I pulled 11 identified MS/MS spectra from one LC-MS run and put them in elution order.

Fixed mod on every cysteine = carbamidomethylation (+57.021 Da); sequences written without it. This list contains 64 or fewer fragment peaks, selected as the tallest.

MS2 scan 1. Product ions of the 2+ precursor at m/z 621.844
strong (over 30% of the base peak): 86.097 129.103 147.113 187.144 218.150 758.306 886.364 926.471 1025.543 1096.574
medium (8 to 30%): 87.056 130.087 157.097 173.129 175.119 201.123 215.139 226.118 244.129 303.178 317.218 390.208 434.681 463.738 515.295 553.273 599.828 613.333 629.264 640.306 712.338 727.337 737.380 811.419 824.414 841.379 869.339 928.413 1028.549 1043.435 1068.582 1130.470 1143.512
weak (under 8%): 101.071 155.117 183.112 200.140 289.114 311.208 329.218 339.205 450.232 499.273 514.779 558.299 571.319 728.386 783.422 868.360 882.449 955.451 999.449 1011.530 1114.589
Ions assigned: 86.097 (L/I immonium), 101.071 (Q immonium), 129.103 (y1-H2O), 130.087 (y1-NH3), 147.113 (y1), 187.144 (a2), 200.140 (y2-H2O), 201.123 (y2-NH3), 215.139 (b2), 218.150 (y2), 317.218 (y3), 463.738 (b9 2+), 514.779 (y10 2+), 515.295 (b5), 571.319 (y11 2+), 613.333 (prec-NH3 2+), 926.471 (b9), 1011.530 (y10-NH3), 1025.543 (b10), 1028.549 (y10), 1068.582 (a11), 1096.574 (b11)
Top candidate: TIGSRPAQDVAK 99%
PTMs: none
Monoisotopic mass: 1241.6728 Da
Share of listed intensity explained: 51%
From protein: TonB-dependent receptor, plug (PBR_0916, D8DVB6)
Measured neutral mass: 1241.673 Da
Residues the ladder does not order: G3-R5, P6-D9
Probable second peptide in the scan: SSNMSTSVSSTR (2+), giving 175.119 (y1), 289.114 (b3), 450.232 (y4), 737.380 (y7), 824.414 (y8), 955.451 (y9)

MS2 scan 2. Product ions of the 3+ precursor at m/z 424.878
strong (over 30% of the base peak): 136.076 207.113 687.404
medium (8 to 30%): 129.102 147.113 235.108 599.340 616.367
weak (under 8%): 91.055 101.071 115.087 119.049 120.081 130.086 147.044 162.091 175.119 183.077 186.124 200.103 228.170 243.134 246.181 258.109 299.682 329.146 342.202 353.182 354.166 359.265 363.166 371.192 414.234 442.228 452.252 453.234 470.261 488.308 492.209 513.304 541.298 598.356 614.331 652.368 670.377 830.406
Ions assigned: 115.087 (a2), 136.076 (Y immonium), 175.119 (y1), 258.109 (b3), 614.331 (y4), 830.406 (y6)
Top candidate: AADGKTDLYYR 90%
PTMs: none
Monoisotopic mass: 1271.6146 Da
Share of listed intensity explained: 30%
From protein: Dipeptidyl peptidase IV (PBR_2849, D8DT96)
Measured neutral mass: 1271.612 Da
Residues the ladder does not order: A1-D3, G4-K5, T6-D7, L8-Y10
Probable second peptide in the scan: YAQELVK (2+), giving 147.113 (y1), 235.108 (b2), 246.181 (y2), 359.265 (y3), 363.166 (b3), 488.308 (y4), 492.209 (b4), 616.367 (y5), 687.404 (y6)

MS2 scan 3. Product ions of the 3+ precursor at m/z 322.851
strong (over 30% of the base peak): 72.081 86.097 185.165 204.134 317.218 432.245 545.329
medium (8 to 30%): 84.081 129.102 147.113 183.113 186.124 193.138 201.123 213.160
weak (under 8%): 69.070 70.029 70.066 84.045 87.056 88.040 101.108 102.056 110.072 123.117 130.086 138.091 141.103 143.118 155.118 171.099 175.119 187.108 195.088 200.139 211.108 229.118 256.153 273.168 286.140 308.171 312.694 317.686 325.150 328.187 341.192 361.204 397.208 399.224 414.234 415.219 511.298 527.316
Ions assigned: 72.081 (V immonium), 84.045 (E-H2O immonium), 84.081 (K-NH3 immonium), 86.097 (L/I immonium), 87.056 (N immonium), 101.108 (K immonium), 102.056 (a1), 110.072 (H immonium), 129.102 (y1-H2O), 130.086 (y1-NH3), 147.113 (y1), 171.099 (y3 2+), 186.124 (y2-H2O), 187.108 (y2-NH3), 195.088 (int HG), 201.123 (a2), 204.134 (y2), 211.108 (b2-H2O), 229.118 (b2), 256.153 (y5 2+), 308.171 (int GIH), 312.694 (y6 2+), 325.150 (b3-H2O), 341.192 (y3), 361.204 (y7-NH3 2+), 511.298 (y5)
Top candidate: EVNLGIHGK 99%
PTMs: none
Monoisotopic mass: 965.5294 Da
Share of listed intensity explained: 55%
From protein: Acetate kinase (ackA, D8DU70)
Measured neutral mass: 965.531 Da
Residues the ladder does not order: E1-V2, G5-I6

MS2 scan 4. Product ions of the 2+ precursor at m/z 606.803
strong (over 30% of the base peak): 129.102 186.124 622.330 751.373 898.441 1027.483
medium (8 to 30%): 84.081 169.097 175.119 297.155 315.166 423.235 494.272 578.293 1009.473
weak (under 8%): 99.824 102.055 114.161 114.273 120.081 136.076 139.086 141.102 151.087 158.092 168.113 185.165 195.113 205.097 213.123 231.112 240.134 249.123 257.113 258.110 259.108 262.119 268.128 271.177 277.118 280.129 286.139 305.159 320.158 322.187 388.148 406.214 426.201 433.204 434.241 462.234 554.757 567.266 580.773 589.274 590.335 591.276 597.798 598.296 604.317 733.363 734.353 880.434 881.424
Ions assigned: 84.081 (K-NH3 immonium), 102.055 (E immonium), 120.081 (F immonium), 158.092 (y1-NH3), 168.113 (b2-H2O), 169.097 (b2-NH3), 175.119 (y1), 186.124 (b2), 231.112 (int TF-H2O), 249.123 (int TF), 258.110 (int EQ), 259.108 (int EF-H2O), 277.118 (int EF), 297.155 (b3-H2O), 305.159 (y2-NH3), 315.166 (b3), 320.158 (int ATF), 322.187 (y2), 423.235 (y3), 434.241 (a4), 462.234 (b4), 494.272 (y4), 578.293 (y9 2+), 591.276 (b5), 597.798 (prec-H2O 2+), 598.296 (prec-NH3 2+), 604.317 (y5-H2O), 622.330 (y5), 733.363 (y6-H2O), 734.353 (y6-NH3), 751.373 (y6), 880.434 (y7-H2O), 898.441 (y7), 1009.473 (y8-H2O), 1027.483 (y8)
Top candidate: GKEFEQATFR 99%
PTMs: none
Monoisotopic mass: 1211.5935 Da
Share of listed intensity explained: 72%
From protein: Dipeptidyl peptidase IV (PBR_2849, D8DT96)
Measured neutral mass: 1211.591 Da
Residues the ladder does not order: none

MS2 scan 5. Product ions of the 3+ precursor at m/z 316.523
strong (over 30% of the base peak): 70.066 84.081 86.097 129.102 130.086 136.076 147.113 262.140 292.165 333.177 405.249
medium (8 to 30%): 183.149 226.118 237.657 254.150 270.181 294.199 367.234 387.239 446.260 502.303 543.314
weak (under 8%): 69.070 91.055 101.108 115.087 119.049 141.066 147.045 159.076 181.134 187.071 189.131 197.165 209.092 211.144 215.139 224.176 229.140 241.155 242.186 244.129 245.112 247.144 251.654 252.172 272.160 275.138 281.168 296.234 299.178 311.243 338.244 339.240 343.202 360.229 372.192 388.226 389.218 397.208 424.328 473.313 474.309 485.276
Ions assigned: 70.066 (P immonium), 84.081 (K-NH3 immonium), 86.097 (L/I immonium), 101.108 (K immonium), 129.102 (y1-H2O), 130.086 (y1-NH3), 136.076 (Y immonium), 147.113 (y1), 159.076 (int AD-CO), 183.149 (int IP-CO), 187.071 (int AD), 211.144 (int IP), 242.186 (int KI), 244.129 (y2-H2O), 245.112 (y2-NH3), 251.654 (b4 2+), 262.140 (y2), 272.160 (y5 2+), 275.138 (b2-NH3), 292.165 (b2), 333.177 (y3), 339.240 (int KIP), 387.239 (b3-H2O), 388.226 (b3-NH3), 397.208 (int PIAD), 405.249 (b3), 446.260 (y4), 474.309 (a4), 485.276 (b4-NH3), 502.303 (b4), 543.314 (y5)
Top candidate: YKIPIADK 99%
PTMs: none
Monoisotopic mass: 946.5488 Da
Share of listed intensity explained: 80%
From protein: Outer membrane protein beta-barrel domain-containing protein (PBR_0546, D8DZT1)
Measured neutral mass: 946.547 Da
Residues the ladder does not order: Y1-K2

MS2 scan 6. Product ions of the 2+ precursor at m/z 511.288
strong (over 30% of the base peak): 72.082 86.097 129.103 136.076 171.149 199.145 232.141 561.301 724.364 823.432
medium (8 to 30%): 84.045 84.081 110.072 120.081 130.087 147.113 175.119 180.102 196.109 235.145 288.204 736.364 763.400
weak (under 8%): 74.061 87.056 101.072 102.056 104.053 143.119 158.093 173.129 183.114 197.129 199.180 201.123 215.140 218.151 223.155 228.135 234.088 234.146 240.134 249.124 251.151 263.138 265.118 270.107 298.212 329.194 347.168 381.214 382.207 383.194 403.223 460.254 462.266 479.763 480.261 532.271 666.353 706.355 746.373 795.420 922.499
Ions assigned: 72.082 (V immonium), 74.061 (T immonium), 86.097 (L/I immonium), 136.076 (Y immonium), 158.093 (y1-NH3), 171.149 (a2), 175.119 (y1), 197.129 (int TI-H2O), 199.145 (b2), 215.140 (int TI), 232.141 (y2), 235.145 (int VY-CO), 263.138 (int VY), 265.118 (int YT), 298.212 (b3), 347.168 (y3), 460.254 (y4), 561.301 (y5), 706.355 (y6-H2O), 724.364 (y6), 823.432 (y7), 922.499 (y8)
Top candidate: VVVYTIDGR 99%
PTMs: none
Monoisotopic mass: 1020.5604 Da
Share of listed intensity explained: 61%
From protein: Uncharacterized protein (PBR_0435, D8DUF5)
Measured neutral mass: 1020.561 Da
Residues the ladder does not order: none

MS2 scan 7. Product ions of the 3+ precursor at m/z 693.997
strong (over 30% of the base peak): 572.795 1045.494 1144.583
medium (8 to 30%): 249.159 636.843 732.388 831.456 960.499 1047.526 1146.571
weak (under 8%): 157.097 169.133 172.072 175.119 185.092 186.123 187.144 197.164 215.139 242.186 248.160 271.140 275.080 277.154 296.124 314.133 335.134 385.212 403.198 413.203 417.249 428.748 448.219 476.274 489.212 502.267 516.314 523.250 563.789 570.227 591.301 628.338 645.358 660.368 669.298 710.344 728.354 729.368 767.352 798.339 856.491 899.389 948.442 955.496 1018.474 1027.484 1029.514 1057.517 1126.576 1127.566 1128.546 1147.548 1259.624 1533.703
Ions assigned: 248.160 (y2), 249.159 (a2), 271.140 (int GNV), 275.080 (int GGC), 277.154 (b2), 335.134 (int YGN), 448.219 (b4), 476.274 (y4), 523.250 (y9 2+), 570.227 (int PGYHD), 591.301 (y5), 669.298 (int PGYHDV), 728.354 (y6), 767.352 (y14 2+), 948.442 (y8), 1018.474 (b10-NH3), 1027.484 (y9-H2O), 1045.494 (y9), 1259.624 (y11), 1533.703 (y14)
Top candidate: LYGNVGGCITPGYHDVETK 99%
PTMs: only the fixed ones
Monoisotopic mass: 2078.9731 Da
Share of listed intensity explained: 24%
From protein: Aldose 1-epimerase family protein (PBR_1776, D8DW65)
Measured neutral mass: 2078.969 Da
Residues the ladder does not order: L1-Y2, G3-N4, G6-C8, I9-T10, G12-Y13, V16-E17, T18-K19

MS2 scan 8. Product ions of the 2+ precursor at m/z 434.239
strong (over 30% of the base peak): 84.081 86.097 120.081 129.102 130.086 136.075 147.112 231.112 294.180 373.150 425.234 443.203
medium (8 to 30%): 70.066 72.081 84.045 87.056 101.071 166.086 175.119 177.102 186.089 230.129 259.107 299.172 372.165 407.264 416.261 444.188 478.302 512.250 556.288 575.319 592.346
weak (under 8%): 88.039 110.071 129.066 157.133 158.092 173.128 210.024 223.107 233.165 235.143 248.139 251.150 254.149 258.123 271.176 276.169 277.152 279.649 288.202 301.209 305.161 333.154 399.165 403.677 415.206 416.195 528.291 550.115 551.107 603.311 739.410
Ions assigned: 84.045 (Q-NH3 immonium), 84.081 (K-NH3 immonium), 86.097 (L/I immonium), 87.056 (N immonium), 101.071 (a1), 120.081 (F immonium), 129.102 (y1-H2O), 130.086 (y1-NH3), 147.112 (y1), 158.092 (int NA-CO), 186.089 (int NA), 248.139 (a2), 258.123 (b2-H2O), 259.107 (b2-NH3), 276.169 (y2-H2O), 277.152 (y2-NH3), 294.180 (y2), 299.172 (int NAL), 333.154 (int FNA), 372.165 (b3-H2O), 373.150 (b3-NH3), 407.264 (y3), 425.234 (prec-H2O 2+), 443.203 (b4-H2O), 444.188 (b4-NH3), 478.302 (y4), 556.288 (b5-H2O), 575.319 (y5-NH3), 592.346 (y5), 739.410 (y6)
Top candidate: QFNALFK 99%
PTMs: none
Monoisotopic mass: 866.4650 Da
Share of listed intensity explained: 69%
From protein: Phosphoribulokinase family protein (PBR_0541, D8DZS6)
Measured neutral mass: 866.463 Da
Residues the ladder does not order: none

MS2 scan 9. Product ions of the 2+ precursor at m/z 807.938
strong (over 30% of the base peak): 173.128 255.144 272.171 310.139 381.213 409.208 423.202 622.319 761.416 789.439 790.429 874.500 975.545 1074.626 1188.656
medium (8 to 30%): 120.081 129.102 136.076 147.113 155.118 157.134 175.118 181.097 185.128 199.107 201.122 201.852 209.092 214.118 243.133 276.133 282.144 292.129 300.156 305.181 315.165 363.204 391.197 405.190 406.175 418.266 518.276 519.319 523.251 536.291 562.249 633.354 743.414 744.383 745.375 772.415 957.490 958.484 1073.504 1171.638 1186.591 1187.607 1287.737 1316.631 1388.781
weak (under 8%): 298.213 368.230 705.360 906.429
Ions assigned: 129.102 (y1-H2O), 147.113 (y1), 199.107 (a2), 201.122 (y2-NH3), 209.092 (b2-H2O), 214.118 (int VN), 300.156 (a3), 305.181 (y3), 310.139 (b3-H2O), 315.165 (int TVN), 381.213 (y7 2+), 409.208 (b4-H2O), 418.266 (y4), 519.319 (y5), 523.251 (b5-H2O), 622.319 (b6-H2O), 633.354 (y6), 743.414 (y14 2+), 744.383 (y7-NH3), 761.416 (y7), 874.500 (y8), 975.545 (y9), 1074.626 (y10), 1171.638 (y11-NH3), 1188.656 (y11), 1287.737 (y12), 1388.781 (y13)
Top candidate: EPTVNVTIQNTISAK 99%
PTMs: none
Monoisotopic mass: 1613.8625 Da
Share of listed intensity explained: 48%
From protein: Uncharacterized protein (PBR_1730, D8DW09)
Measured neutral mass: 1613.861 Da
Residues the ladder does not order: S13-A14

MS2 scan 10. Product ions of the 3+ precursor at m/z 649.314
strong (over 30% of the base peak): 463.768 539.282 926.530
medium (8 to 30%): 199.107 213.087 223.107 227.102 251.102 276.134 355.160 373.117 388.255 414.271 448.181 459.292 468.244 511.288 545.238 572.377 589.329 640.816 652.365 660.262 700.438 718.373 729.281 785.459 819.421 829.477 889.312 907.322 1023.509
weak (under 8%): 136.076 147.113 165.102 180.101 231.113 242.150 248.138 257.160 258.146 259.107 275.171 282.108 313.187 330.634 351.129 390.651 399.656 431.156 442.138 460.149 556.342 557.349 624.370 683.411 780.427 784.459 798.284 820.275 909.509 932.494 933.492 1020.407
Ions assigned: 147.113 (y1), 199.107 (int PE-CO), 213.087 (int DP), 227.102 (int PE), 242.150 (int QL), 248.138 (a2), 257.160 (y2-H2O), 258.146 (y2-NH3), 259.107 (b2-NH3), 275.171 (y2), 276.134 (b2), 313.187 (int QLA), 355.160 (int PEQ), 373.117 (int PDC), 388.255 (y3), 431.156 (b4-NH3), 448.181 (b4), 459.292 (y4), 460.149 (int PDCS), 463.768 (y8 2+), 468.244 (int IPEQ), 539.282 (int PEQLA), 545.238 (b5), 572.377 (y5), 652.365 (int PEQLAI), 660.262 (b6), 683.411 (y6-NH3), 700.438 (y6), 829.477 (y7), 889.312 (b8-H2O), 907.322 (b8), 909.509 (y8-NH3), 926.530 (y8), 1020.407 (b9)
Top candidate: FQGDPDCSIPEQLAIQK 99%
PTMs: only the fixed ones
Monoisotopic mass: 1944.9251 Da
Share of listed intensity explained: 68%
From protein: Peptidyl-prolyl cis-trans isomerase family protein (PBR_2815, D8DZV4)
Measured neutral mass: 1944.920 Da
Residues the ladder does not order: F1-Q2, G3-D4, C7-S8
Probable second peptide in the scan: QFGFTETELAR (2+), giving 589.329 (y5), 718.373 (y6), 819.421 (y7), 1023.509 (y9)

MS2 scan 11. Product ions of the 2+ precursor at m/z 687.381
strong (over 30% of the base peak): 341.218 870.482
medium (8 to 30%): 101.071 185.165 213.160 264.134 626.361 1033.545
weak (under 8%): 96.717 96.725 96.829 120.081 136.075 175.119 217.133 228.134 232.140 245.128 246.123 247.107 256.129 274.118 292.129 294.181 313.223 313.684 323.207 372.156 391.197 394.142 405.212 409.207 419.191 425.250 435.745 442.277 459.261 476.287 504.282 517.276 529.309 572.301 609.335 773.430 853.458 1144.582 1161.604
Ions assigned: 101.071 (Q immonium), 120.081 (F immonium), 136.075 (Y immonium), 175.119 (y1), 185.165 (a2), 213.160 (b2), 217.133 (int PF-CO), 228.134 (int VQ), 232.140 (y2), 245.128 (int PF), 264.134 (int QY-CO), 292.129 (int QY), 313.223 (a3), 313.684 (y6 2+), 323.207 (b3-H2O), 341.218 (b3), 391.197 (int VQY), 425.250 (y4-NH3), 435.745 (y8 2+), 442.277 (y4), 476.287 (a4), 504.282 (b4), 517.276 (y9 2+), 529.309 (y5), 572.301 (y10-H2O 2+), 609.335 (y6-NH3), 626.361 (y6), 773.430 (y7), 853.458 (y8-NH3), 870.482 (y8), 1033.545 (y9), 1144.582 (y10-NH3), 1161.604 (y10)
Top candidate: LVQYPFPSPLGR 99%
PTMs: none
Monoisotopic mass: 1372.7503 Da
Share of listed intensity explained: 90%
From protein: Uncharacterized protein (PBR_1709, D8DV93)
Measured neutral mass: 1372.747 Da
Residues the ladder does not order: L1-V2, P9-L10

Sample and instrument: Sampled organism(s): Segatella baroniae B14. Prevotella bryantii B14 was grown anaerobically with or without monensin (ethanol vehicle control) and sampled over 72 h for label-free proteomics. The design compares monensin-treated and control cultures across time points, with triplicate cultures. The sample: strain: B14; material: cells; medium: M2-B. Protease used: trypsin. Acquired on Q Exactive HF with HCD.